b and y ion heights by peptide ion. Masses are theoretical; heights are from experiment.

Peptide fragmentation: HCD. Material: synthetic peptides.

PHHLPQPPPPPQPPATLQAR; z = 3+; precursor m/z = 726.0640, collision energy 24
mz[175.119]=0.073 (y1)
mz[235.119]=0.082 (b2)
mz[355.690]=0.100 (b6++)
mz[372.178]=0.057 (b3)
mz[378.722]=0.052 (y7++)
mz[404.217]=0.354 (b7++)
mz[427.248]=0.981 (y8++)
mz[452.743]=0.567 (b8++)
mz[485.262]=0.244 (b4)
mz[501.269]=0.695 (b9++)
mz[539.804]=0.043 (y10++)
mz[549.796]=0.313 (b10++)
mz[588.330]=0.288 (y11++)
mz[598.322]=0.086 (b11++)
mz[636.857]=0.419 (y12++)
mz[662.352]=0.535 (b12++)
mz[685.383]=0.282 (y13++)
mz[710.373]=0.747 (b6)
mz[710.878]=0.080 (b13++)
mz[733.909]=1.000 (y14++)
mz[756.436]=0.188 (y7)
mz[807.426]=0.152 (b7)
mz[853.489]=0.790 (y8)
mz[904.479]=0.132 (b8)
mz[1001.532]=0.133 (b9)
mz[1001.536]=0.133 (b19++)
mz[1078.600]=0.316 (y10)
mz[1175.653]=0.199 (y11)
mz[1272.706]=0.086 (y12)
mz[1323.696]=0.206 (b12)

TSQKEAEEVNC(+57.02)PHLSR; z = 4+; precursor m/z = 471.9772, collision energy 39
mz[175.119]=0.160 (y1)
mz[189.087]=0.088 (b2)
mz[256.651]=0.156 (y4++)
mz[262.151]=0.214 (y2)
mz[305.177]=0.139 (y5++)
mz[317.146]=0.009 (b3)
mz[375.235]=0.268 (y3)
mz[385.192]=0.076 (y6++)
mz[442.214]=0.082 (y7++)
mz[445.241]=0.020 (b4)
mz[491.748]=0.046 (y8++)
mz[512.294]=0.215 (y4)
mz[523.588]=0.012 (y13+++)
mz[556.269]=0.056 (y9++)
mz[574.283]=0.042 (b5)
mz[595.285]=0.018 (y15+++)
mz[609.347]=1.000 (y5)
mz[620.791]=0.008 (y10++)
mz[645.320]=0.032 (b6)
mz[656.309]=0.026 (y11++)
mz[769.377]=0.220 (y6)
mz[774.363]=0.023 (b7)
mz[784.878]=0.017 (y13++)
mz[883.420]=0.347 (y7)
mz[982.489]=0.098 (y8)
mz[1111.531]=0.048 (y9)
mz[1240.574]=0.021 (y10)
mz[1311.611]=0.012 (y11)

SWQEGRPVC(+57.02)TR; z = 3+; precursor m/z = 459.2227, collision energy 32
mz[175.119]=0.094 (y1)
mz[274.119]=0.104 (b2)
mz[316.663]=0.026 (y5++)
mz[423.224]=0.257 (y7++)
mz[436.197]=0.089 (y3)
mz[487.745]=0.318 (y8++)
mz[551.775]=1.000 (y9++)
mz[632.318]=0.125 (y5)

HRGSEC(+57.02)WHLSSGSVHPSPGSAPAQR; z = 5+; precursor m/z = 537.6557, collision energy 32
mz[175.119]=0.097 (y1)
mz[236.137]=0.687 (y4++)
mz[303.178]=0.119 (y2)
mz[350.816]=0.027 (b8+++)
mz[364.151]=0.026 (b6++)
mz[374.215]=0.390 (y3)
mz[388.510]=0.047 (b9+++)
mz[392.209]=0.170 (y8++)
mz[417.521]=0.046 (b10+++)
mz[471.267]=1.000 (y4)
mz[525.720]=0.299 (b8++)
mz[542.305]=0.051 (y5)
mz[567.263]=0.038 (b5)
mz[573.259]=0.131 (b15+++)
mz[582.262]=0.140 (b9++)
mz[625.778]=0.079 (b10++)
mz[634.620]=0.309 (b17+++)
mz[653.326]=0.038 (y19+++)
mz[674.342]=0.036 (y14++)
mz[685.978]=0.178 (b19+++)
mz[697.805]=0.043 (b12++)
mz[714.989]=0.072 (b20+++)
mz[741.321]=0.192 (b13++)
mz[761.374]=0.055 (y16++)
mz[783.411]=0.241 (y8)
mz[790.855]=0.132 (b14++)
mz[859.384]=0.182 (b15++)
mz[913.373]=0.082 (b7)

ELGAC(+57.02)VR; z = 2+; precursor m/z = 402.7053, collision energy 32
mz[175.119]=0.145 (y1)
mz[243.134]=0.016 (b2)
mz[253.131]=0.036 (y4++)
mz[274.187]=0.128 (y2)
mz[281.642]=0.010 (y5++)
mz[300.155]=0.001 (b3)
mz[338.184]=0.008 (y6++)
mz[371.193]=0.001 (b4)
mz[434.218]=0.470 (y3)
mz[505.255]=0.113 (y4)
mz[562.277]=1.000 (y5)
mz[675.361]=0.028 (y6)

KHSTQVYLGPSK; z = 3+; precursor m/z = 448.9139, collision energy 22
mz[147.113]=0.124 (y1)
mz[234.145]=0.035 (y2)
mz[251.155]=0.115 (y5++)
mz[266.161]=0.042 (b2)
mz[291.653]=0.094 (b5++)
mz[331.198]=0.135 (y3)
mz[332.687]=0.302 (y6++)
mz[341.188]=0.391 (b6++)
mz[382.221]=0.088 (y7++)
mz[388.219]=0.903 (y4)
mz[422.719]=0.489 (b7++)
mz[446.250]=0.051 (y8++)
mz[479.261]=0.190 (b8++)
mz[501.303]=0.991 (y5)
mz[507.772]=0.072 (b9++)
mz[582.299]=0.217 (b5)
mz[599.814]=0.090 (b11++)
mz[608.820]=0.083 (y11++)
mz[664.366]=1.000 (y6)
mz[681.368]=0.310 (b6)
mz[763.435]=0.236 (y7)
mz[844.431]=0.103 (b7)

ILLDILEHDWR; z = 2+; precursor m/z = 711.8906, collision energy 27
mz[175.119]=0.070 (y1)
mz[227.175]=0.661 (b2)
mz[340.259]=0.090 (b3)
mz[361.198]=1.000 (y2)
mz[428.209]=0.029 (y6++)
mz[455.286]=0.499 (b4)
mz[476.225]=0.132 (y3)
mz[484.751]=0.107 (y7++)
mz[542.265]=0.188 (y8++)
mz[568.370]=0.187 (b5)
mz[598.807]=0.789 (y9++)
mz[613.284]=0.321 (y4)
mz[655.349]=0.406 (y10++)
mz[681.455]=0.047 (b6)
mz[742.327]=0.436 (y5)
mz[810.497]=0.040 (b7)
mz[855.411]=0.626 (y6)
mz[947.556]=0.056 (b8)
mz[968.495]=0.281 (y7)
mz[1062.583]=0.464 (b9)
mz[1083.522]=0.500 (y8)
mz[1196.606]=0.576 (y9)
mz[1248.662]=0.017 (b10)

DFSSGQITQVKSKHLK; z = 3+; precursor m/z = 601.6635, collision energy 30
mz[147.113]=0.142 (y1)
mz[260.197]=0.049 (y2)
mz[263.103]=0.241 (b2)
mz[350.135]=0.071 (b3)
mz[397.256]=0.058 (y3)
mz[534.830]=0.059 (y9++)
mz[591.372]=0.058 (y10++)
mz[612.383]=0.044 (y5)
mz[655.401]=0.041 (y11++)
mz[683.912]=0.259 (y12++)
mz[727.428]=0.376 (y13++)
mz[740.478]=0.042 (y6)
mz[770.944]=1.000 (y14++)
mz[839.546]=0.028 (y7)
mz[967.605]=0.033 (y8)
mz[1068.652]=0.053 (y9)
mz[1181.736]=0.015 (y10)

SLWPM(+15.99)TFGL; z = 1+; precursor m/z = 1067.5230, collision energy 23
mz[631.291]=0.043 (b5)
mz[681.328]=1.000 (y6)
mz[732.339]=0.038 (b6)
mz[867.407]=0.215 (y7)
mz[879.407]=0.176 (b7)
mz[936.428]=0.057 (b8)